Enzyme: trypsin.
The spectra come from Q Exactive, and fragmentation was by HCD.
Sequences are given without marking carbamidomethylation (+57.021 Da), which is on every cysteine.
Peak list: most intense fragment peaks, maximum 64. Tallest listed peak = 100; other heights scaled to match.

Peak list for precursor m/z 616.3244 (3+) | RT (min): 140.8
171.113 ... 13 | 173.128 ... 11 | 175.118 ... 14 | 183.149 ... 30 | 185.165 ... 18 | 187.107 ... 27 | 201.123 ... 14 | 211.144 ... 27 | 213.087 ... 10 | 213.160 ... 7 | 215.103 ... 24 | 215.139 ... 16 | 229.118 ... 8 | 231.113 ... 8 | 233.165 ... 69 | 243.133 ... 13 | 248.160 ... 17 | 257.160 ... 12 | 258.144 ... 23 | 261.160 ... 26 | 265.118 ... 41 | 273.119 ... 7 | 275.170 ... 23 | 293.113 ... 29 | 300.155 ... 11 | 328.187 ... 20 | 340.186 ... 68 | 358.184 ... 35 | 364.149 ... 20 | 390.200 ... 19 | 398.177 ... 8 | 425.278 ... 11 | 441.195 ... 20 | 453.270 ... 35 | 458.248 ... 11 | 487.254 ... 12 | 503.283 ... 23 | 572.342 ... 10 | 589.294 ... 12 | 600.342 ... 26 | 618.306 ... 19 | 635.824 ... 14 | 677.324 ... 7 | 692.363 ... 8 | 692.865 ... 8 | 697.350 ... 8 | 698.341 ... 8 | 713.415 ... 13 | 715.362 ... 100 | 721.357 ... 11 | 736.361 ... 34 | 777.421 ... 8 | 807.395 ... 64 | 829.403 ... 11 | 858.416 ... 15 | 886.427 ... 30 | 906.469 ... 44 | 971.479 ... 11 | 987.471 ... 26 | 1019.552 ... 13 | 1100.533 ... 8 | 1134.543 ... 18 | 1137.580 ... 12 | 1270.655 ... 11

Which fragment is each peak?
275.17 is y2, 390.20 is y3, 503.28 is y4, 618.31 is y5, 715.36 is y6, 358.18 is y6^2+, 829.40 is y7, 886.43 is y8, 987.47 is y9, 1134.54 is y10, 261.16 is b2, 600.34 is b5, 713.42 is b6, 257.16 is y2-H2O, 258.14 is y2-NH3, 697.35 is y6-H2O, 698.34 is y6-NH3, 233.17 is a2, 572.34 is a5, 273.12 is TGN internal, 340.19 is PLE internal, 441.20 is PDLD internal, 453.27 is PLEI internal, 487.25 is FPLE internal

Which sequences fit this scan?
IFPLEIFTGNPDLDQK, probability 99%

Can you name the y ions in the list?
y2, y3, y4, y5, y6, y7, y8, y9 and y10.